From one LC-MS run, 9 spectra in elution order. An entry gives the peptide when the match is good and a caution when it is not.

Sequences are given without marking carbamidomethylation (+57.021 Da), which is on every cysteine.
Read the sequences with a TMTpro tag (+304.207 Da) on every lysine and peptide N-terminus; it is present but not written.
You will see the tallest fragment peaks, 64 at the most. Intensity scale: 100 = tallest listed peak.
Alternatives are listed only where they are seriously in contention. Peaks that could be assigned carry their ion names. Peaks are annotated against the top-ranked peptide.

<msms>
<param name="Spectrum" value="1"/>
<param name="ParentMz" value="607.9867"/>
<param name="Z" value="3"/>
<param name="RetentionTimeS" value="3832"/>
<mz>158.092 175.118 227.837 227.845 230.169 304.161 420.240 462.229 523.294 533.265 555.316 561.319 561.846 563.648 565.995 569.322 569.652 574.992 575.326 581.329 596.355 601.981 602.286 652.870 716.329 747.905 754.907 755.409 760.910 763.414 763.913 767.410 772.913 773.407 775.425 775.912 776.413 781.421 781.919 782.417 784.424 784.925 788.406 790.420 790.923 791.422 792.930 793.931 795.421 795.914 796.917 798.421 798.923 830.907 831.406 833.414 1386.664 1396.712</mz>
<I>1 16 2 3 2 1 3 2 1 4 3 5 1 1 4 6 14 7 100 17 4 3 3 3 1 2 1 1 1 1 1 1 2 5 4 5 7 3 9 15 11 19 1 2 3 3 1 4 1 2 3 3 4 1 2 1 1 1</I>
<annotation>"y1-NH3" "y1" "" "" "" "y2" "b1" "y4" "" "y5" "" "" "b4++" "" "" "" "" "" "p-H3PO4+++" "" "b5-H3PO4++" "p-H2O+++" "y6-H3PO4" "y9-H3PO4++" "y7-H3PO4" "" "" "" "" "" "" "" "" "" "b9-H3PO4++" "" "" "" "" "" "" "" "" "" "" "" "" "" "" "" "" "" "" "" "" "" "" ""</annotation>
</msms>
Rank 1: DRKNS(+79.97)ASAER
Match confidence: very strong, 99%
Could also be: none found
Chemical formula: C59[13C]14H127N20[15N]4O27P
Precursor mass error: -0.5 ppm
Intensity explained: 44%
Backbone bonds with an ion: 6 of 9
Observed mass: 1820.938 Da
Order taken from the database: R2-N4, S7-A8

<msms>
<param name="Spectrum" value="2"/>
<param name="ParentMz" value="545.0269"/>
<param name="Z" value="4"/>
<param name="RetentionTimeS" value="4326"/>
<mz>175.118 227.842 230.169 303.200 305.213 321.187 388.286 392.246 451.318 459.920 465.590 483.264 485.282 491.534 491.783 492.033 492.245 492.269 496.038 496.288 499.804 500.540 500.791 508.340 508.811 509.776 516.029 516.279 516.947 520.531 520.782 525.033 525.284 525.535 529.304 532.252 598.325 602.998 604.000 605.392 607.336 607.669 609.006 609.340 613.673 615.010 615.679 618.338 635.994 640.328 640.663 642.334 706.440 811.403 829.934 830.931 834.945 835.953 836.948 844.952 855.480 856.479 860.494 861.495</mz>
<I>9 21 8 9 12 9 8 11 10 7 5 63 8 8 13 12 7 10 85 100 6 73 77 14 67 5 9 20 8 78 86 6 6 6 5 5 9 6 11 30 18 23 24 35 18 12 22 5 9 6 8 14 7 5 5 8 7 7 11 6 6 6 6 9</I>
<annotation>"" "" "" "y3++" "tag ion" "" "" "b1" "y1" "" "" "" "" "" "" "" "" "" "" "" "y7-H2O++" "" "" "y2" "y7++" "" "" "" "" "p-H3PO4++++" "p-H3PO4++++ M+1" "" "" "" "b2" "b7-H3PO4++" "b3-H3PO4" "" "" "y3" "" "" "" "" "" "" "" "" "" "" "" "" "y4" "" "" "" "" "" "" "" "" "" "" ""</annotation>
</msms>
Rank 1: SHS(+79.97)AGRT(+79.97)PGRTPGK
Match confidence: strong, 90%
Could also be: none found
Chemical formula: C73[13C]14H149N25[15N]4O31P2
Precursor mass error: -0.7 ppm
Intensity explained: 29%
Backbone bonds with an ion: 7 of 13
Observed mass: 2176.078 Da
Order taken from the database: S3-T7, P8-R10

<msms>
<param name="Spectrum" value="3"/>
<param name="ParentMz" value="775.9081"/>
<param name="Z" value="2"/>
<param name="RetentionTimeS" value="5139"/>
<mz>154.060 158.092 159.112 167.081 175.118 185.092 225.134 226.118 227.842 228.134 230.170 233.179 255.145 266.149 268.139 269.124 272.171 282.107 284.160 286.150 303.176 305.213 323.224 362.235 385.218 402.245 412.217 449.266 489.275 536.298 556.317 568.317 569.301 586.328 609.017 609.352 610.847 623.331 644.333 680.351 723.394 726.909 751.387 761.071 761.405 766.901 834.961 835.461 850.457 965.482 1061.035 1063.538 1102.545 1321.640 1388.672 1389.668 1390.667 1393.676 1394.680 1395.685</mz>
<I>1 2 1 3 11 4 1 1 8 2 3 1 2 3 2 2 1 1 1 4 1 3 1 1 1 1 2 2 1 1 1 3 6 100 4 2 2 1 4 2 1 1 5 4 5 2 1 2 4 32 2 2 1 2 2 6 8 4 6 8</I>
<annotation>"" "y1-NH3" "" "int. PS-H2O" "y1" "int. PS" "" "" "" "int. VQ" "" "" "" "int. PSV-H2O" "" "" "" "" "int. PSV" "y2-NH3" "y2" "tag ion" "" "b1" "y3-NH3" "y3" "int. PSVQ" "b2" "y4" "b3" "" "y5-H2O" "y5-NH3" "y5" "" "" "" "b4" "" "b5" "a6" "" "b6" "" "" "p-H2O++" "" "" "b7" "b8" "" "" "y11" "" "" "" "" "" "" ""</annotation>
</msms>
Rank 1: GSSSGAVDPSVQR
Match confidence: very strong, 99%
Could also be: none found
Chemical formula: C57[13C]7H108N18[15N]2O24
Precursor mass error: -0.3 ppm
Intensity explained: 68%
Backbone bonds with an ion: 12 of 12
Observed mass: 1549.802 Da
Order taken from the database: none

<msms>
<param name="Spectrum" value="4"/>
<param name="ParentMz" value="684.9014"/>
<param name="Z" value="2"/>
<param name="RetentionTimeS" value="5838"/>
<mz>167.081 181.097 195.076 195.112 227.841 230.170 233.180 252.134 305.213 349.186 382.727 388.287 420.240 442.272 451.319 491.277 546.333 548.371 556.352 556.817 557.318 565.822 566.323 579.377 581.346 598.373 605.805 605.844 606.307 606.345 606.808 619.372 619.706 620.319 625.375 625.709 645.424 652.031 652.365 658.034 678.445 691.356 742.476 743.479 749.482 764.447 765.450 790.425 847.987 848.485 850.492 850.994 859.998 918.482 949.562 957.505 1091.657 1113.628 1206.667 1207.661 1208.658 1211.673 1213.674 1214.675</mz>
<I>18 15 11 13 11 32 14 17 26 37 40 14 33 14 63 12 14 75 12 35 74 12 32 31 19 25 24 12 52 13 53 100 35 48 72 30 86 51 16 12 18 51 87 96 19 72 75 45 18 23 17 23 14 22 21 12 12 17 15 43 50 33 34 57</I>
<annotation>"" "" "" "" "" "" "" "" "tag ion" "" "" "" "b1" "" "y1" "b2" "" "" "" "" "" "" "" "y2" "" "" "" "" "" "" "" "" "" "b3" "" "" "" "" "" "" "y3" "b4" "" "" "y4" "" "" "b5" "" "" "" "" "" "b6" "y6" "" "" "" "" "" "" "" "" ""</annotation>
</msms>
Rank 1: DAEAVQK
Match confidence: very strong, 99%
Could also be: none found
Chemical formula: C47[13C]14H103N11[15N]4O19
Precursor mass error: -1.7 ppm
Intensity explained: 18%
Backbone bonds with an ion: 6 of 6
Observed mass: 1367.788 Da
Order taken from the database: none

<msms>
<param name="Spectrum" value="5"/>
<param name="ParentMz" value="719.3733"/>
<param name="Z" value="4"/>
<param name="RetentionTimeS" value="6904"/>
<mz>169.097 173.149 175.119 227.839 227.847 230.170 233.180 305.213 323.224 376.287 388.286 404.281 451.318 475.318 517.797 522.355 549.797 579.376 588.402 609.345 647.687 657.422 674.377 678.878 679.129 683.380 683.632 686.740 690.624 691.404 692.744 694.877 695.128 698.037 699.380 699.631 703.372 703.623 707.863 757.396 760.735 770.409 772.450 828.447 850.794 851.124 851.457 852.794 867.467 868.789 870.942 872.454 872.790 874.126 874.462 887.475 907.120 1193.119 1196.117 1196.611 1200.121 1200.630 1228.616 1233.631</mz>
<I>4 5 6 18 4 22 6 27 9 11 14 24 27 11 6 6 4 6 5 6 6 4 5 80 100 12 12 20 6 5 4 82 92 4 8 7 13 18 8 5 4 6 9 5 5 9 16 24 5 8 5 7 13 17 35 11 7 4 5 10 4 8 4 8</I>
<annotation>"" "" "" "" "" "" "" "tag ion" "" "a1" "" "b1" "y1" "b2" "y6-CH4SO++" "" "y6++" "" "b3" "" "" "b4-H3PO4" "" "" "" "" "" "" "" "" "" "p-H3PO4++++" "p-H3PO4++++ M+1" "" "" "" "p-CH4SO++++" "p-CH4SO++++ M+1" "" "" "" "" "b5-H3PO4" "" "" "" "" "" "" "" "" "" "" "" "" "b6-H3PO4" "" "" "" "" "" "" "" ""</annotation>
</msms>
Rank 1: VALS(+79.97)DDETKETENM(+15.99)RK
Match confidence: strong, 95%
Could also be: none found
Chemical formula: C99[13C]21H204N25[15N]6O44PS
Precursor mass error: -0.8 ppm
Intensity explained: 37%
Backbone bonds with an ion: 5 of 15
Observed mass: 2873.464 Da
Order taken from the database: S4-E10, T11-R15

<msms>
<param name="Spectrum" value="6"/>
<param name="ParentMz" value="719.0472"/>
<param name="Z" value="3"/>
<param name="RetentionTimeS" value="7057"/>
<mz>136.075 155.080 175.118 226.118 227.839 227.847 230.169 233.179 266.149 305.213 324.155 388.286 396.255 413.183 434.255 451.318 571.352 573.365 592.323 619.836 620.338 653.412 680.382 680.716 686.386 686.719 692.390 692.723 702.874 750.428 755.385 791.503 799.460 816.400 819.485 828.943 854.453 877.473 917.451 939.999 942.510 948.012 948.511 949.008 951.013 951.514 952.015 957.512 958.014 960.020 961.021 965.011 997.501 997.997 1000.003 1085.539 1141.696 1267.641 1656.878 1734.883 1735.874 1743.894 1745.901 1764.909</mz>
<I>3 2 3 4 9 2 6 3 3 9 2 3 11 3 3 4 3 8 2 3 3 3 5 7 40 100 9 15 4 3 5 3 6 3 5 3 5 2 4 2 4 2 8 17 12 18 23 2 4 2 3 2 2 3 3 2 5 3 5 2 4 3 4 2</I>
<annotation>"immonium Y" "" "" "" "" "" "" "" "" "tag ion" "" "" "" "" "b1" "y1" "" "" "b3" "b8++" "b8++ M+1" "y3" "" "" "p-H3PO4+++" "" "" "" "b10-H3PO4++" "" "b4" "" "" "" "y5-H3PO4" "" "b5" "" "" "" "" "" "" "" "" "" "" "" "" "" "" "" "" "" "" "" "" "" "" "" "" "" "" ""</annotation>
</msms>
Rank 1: ETGYVVERPS(+79.97)TTK
Match confidence: very strong, 98%
Could also be: none found
Chemical formula: C79[13C]14H154N19[15N]4O32P
Precursor mass error: -1.0 ppm
Intensity explained: 20%
Backbone bonds with an ion: 7 of 12
Observed mass: 2154.120 Da
Order taken from the database: T2-G3, V6-R8, P9-S10

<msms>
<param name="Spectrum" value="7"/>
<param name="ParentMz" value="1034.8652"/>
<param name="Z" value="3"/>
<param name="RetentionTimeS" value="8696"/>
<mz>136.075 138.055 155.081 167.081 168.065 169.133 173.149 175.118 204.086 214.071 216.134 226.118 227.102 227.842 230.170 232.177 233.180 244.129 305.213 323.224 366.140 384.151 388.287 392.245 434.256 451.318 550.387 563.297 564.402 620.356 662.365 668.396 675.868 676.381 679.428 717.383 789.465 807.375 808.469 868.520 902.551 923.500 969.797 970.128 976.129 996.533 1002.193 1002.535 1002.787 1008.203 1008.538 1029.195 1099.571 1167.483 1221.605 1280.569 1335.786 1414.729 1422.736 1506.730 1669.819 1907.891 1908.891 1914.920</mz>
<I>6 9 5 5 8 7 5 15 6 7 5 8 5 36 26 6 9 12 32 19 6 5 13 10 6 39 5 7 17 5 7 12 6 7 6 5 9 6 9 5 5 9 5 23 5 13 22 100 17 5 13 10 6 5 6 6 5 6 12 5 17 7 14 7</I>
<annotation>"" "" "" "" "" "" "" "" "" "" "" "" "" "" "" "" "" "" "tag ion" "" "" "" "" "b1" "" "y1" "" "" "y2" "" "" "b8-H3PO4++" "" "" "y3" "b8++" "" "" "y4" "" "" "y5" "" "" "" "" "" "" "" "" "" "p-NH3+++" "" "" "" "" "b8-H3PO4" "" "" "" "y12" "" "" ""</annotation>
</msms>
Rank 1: SVS(+79.97)NGTAKPATSENFDEDLK
Match confidence: moderate, 65%
Could also be: SVSNGT(+79.97)AKPATSENFDEDLK, very weak, 20%
Observed mass: 3101.574 Da

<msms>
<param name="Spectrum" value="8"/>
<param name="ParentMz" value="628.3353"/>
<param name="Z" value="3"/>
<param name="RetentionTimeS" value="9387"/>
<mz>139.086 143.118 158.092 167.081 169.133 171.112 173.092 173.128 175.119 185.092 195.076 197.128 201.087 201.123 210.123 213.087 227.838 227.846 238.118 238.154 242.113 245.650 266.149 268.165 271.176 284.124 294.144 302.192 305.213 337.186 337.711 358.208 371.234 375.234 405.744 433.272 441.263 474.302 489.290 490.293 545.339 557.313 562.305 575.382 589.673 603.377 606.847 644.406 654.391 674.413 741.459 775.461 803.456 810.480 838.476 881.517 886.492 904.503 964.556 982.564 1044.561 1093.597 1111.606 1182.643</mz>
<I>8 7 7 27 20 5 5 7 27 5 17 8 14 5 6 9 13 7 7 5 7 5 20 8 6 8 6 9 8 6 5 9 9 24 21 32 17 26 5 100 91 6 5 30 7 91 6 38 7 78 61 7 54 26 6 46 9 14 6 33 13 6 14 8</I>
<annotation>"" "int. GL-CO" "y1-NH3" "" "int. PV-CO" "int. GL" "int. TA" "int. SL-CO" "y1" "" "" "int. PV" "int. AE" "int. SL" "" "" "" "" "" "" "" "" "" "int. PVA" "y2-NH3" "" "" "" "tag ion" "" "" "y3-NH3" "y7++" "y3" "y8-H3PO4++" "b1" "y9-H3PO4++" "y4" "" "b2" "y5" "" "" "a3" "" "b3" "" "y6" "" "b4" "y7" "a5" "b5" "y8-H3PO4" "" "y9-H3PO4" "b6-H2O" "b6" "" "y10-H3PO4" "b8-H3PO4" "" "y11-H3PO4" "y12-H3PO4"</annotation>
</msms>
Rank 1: QGLAETAS(+79.97)PVAVSLR
Match confidence: very strong, 99%
Could also be: none found
Chemical formula: C72[13C]7H137N20[15N]2O28P
Precursor mass error: -2.4 ppm
Intensity explained: 81%
Backbone bonds with an ion: 12 of 14
Observed mass: 1881.984 Da
Order taken from the database: A7-S8, S13-L14

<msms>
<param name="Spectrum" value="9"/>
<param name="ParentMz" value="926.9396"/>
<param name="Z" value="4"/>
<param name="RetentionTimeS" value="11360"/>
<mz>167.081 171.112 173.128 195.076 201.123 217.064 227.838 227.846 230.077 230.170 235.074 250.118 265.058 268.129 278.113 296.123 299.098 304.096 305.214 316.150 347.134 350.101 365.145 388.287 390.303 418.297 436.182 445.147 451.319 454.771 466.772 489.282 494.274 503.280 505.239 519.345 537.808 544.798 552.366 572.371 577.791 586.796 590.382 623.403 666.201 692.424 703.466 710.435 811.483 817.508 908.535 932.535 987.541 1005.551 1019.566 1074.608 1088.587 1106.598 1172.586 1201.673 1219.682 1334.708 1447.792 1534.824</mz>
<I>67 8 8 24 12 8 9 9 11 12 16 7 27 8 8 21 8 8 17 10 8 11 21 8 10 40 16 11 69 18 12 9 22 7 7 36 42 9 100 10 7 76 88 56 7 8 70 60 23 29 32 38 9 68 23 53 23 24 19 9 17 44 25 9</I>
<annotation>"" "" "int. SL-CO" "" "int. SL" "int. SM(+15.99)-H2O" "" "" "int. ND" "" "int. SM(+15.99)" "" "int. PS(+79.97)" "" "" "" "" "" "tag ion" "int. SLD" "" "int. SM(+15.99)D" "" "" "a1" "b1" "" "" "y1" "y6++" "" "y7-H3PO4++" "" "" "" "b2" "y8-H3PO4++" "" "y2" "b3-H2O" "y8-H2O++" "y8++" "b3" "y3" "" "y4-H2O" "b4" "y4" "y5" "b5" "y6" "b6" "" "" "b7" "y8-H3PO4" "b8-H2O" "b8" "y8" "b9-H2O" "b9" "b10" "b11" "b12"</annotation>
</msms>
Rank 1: LTALNDSSLDLSM(+15.99)DSDNSM(+15.99)SVPS(+79.97)PTSATK
Match confidence: very strong, 99%
Could also be: none found
Chemical formula: C137[13C]14H253N34[15N]4O62PS2
Precursor mass error: -1.3 ppm
Intensity explained: 75%
Backbone bonds with an ion: 19 of 28
Observed mass: 3703.729 Da
Order taken from the database: M13-V21, P22-S23

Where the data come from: The origin of the sample is Homo sapiens. Experimental condition: method: TMTpro 18-plex, Orbitrap HCD MS2. Enzymatic digestion was performed using trypsin. Fragmentation method: HCD.